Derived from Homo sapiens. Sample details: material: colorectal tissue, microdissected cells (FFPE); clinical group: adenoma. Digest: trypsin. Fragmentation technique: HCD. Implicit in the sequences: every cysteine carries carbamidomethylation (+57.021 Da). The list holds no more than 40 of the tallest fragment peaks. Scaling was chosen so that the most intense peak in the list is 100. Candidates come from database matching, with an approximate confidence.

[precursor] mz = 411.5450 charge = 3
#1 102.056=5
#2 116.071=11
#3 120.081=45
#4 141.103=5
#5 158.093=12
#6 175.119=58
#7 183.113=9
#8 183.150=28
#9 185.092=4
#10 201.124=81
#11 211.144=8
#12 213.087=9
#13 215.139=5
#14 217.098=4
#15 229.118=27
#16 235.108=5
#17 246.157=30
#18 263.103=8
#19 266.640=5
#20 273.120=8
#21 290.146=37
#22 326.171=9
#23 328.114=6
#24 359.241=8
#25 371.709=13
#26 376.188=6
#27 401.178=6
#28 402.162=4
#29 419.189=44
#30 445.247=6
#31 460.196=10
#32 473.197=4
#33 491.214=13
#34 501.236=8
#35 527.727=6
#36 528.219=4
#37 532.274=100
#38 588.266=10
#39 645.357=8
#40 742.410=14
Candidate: DLFDPIIEDR
Conf.: 99%
Formula: C55H85N13O19
Calculated monoisotopic mass: 1231.6085 Da
Mass error: +3.8 ppm
Matched intensity: 83%
Backbone bonds with an ion: 8 of 9
Neutral mass: 1231.613 Da
Residues whose order the peaks leave open: D1-L2
Matched peaks: Imm-E 102.06 | Imm-F 120.08 | y1-NH3+ 158.09 | y1+ 175.12 | int. PI-CO 183.15 | int. DP-CO 185.09 | a2+ 201.12 | int. PI 211.14 | int. DP 213.09 | b2+ 229.12 | int. FD-CO 235.11 | int. FD 263.10 | y4++ 266.64 | y2-NH3+ 273.12 | y2+ 290.15 | int. DPI 326.17 | y6++ 371.71 | b3+ 376.19 | y3-H2O+ 401.18 | y3-NH3+ 402.16 | y3+ 419.19 | b4+ 491.21 | y4+ 532.27 | b5+ 588.27 | y5+ 645.36 | y6+ 742.41